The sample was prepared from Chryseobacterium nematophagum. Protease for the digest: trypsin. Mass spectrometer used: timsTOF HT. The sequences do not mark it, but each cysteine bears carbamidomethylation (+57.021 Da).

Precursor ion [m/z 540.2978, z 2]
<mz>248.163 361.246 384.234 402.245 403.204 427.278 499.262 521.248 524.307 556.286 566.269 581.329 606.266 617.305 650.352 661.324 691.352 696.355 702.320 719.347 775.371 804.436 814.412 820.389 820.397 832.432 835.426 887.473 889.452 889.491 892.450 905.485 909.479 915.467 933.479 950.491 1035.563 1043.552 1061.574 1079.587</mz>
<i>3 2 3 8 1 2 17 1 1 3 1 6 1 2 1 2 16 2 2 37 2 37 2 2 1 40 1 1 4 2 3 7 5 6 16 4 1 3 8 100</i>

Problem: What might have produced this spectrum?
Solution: GLGRDGYLTK 0.99

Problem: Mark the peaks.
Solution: 248.163 (y2 +TK), 361.246 (y3 +L), 524.307 (y4 +Y), 581.329 (y5 +G), 696.355 (y6 +D), 909.479 (y8 +GR), 384.234 (b4), 499.262 (b5 +D), 556.286 (b6 +G), 719.347 (b7 +Y), 832.432 (b8 +L), 933.479 (b9 +T), 835.426 (y7-NH3), 892.450 (y8-NH3), 702.320 (b7-NH3), 915.467 (b9-H2O), 691.352 (a7), 804.436 (a8), 905.485 (a9), 1079.587 (parent)